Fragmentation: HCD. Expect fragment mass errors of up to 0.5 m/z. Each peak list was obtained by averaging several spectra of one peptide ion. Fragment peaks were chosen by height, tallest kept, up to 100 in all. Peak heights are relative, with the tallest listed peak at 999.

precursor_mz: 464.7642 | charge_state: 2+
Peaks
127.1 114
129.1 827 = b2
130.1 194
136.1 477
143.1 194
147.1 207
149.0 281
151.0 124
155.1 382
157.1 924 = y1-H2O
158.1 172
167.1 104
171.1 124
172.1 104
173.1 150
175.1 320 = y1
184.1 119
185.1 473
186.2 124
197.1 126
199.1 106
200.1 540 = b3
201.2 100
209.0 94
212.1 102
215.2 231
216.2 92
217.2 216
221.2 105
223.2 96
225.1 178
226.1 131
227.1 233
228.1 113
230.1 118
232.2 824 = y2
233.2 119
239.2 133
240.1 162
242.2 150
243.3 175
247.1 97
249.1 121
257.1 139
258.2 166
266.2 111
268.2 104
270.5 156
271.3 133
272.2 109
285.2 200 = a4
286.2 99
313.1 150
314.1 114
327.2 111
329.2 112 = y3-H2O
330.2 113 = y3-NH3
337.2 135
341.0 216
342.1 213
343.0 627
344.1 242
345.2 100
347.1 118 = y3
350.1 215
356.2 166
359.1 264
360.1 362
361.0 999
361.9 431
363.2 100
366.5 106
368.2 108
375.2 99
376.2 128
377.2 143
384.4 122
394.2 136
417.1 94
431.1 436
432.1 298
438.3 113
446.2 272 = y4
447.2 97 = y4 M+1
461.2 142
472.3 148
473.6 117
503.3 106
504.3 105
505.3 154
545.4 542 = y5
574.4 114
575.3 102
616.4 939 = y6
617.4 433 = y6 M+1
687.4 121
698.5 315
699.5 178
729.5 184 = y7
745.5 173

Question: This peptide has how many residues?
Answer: Number of residues: 10.

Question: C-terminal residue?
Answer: The residue is arginine (R).

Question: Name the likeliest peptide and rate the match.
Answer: AGALAVVDGR (confidence 99%)

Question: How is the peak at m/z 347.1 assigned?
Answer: What appears at m/z 347.1 is y3, namely the last 3 residues (DGR), charge 1+.

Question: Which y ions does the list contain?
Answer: y1, y2, y3, y4, y5, y6 and y7.